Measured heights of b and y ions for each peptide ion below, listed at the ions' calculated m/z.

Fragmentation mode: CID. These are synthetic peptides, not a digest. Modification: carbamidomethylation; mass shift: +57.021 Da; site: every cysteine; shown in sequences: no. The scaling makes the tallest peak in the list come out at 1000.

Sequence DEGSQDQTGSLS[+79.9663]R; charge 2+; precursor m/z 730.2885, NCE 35
245.077/120 [b(2)]
302.098/90 [b(3)]
342.117/170 [y(2)]
389.130/140 [b(4)]
414.684/10 [y(7)²⁺]
455.201/70 [y(3)]
472.198/10 [y(8)²⁺]
517.189/180 [b(5)]
536.227/60 [y(9)²⁺]
542.233/170 [y(4)]
579.743/80 [y(10)²⁺]
599.255/810 [y(5)]
608.254/640 [y(11)²⁺]
632.216/290 [b(6)]
672.775/1000 [y(12)²⁺]
700.303/820 [y(6)]
760.274/220 [b(7)]
828.361/90 [y(7)]
861.322/310 [b(8)]
918.344/110 [b(9)]
943.388/420 [y(8)]
1005.376/70 [b(10)]
1071.447/40 [y(9)]
1118.460/100 [b(11)]
1158.479/60 [y(10)]
1215.500/90 [y(11)]
1285.458/10 [b(12)]

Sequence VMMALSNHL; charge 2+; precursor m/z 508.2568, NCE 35
231.116/340 [b(2)]
269.161/20 [y(2)]
327.682/10 [y(6)²⁺]
362.157/140 [b(3)]
383.204/120 [y(3)]
393.202/210 [y(7)²⁺]
433.194/230 [b(4)]
442.710/390 [b(8)²⁺]
458.723/70 [y(8)²⁺]
470.236/530 [y(4)]
546.278/240 [b(5)]
583.320/370 [y(5)]
633.310/70 [b(6)]
654.357/400 [y(6)]
785.397/1000 [y(7)]
884.412/70 [b(8)]
916.438/40 [y(8)]

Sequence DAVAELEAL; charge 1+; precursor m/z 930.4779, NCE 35
486.219/50 [b(5)]
574.308/20 [y(5)]
599.304/140 [b(6)]
645.345/30 [y(6)]
728.346/380 [b(7)]
744.414/10 [y(7)]
799.383/1000 [b(8)]

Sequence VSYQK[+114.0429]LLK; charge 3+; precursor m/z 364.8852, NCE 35
147.113/190 [y(1)]
187.108/200 [b(2)]
260.197/250 [y(2)]
308.213/400 [y(4)²⁺]
350.171/120 [b(3)]
372.242/70 [y(5)²⁺]
373.281/130 [y(3)]
417.229/70 [b(6)²⁺]
453.774/990 [y(6)²⁺]
473.771/80 [b(7)²⁺]
478.230/110 [b(4)]
497.290/1000 [y(7)²⁺]
615.419/140 [y(4)]
720.367/20 [b(5)]
743.477/20 [y(5)]
833.452/30 [b(6)]

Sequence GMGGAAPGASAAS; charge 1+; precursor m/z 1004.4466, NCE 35
445.186/20 [b(6)]
542.239/110 [b(7)]
560.267/1000 [y(7)]
599.261/20 [b(8)]
631.305/150 [y(8)]
670.298/110 [b(9)]
702.342/20 [y(9)]
757.330/170 [b(10)]
759.363/20 [y(10)]
816.385/110 [y(11)]
828.367/350 [b(11)]
899.404/880 [b(12)]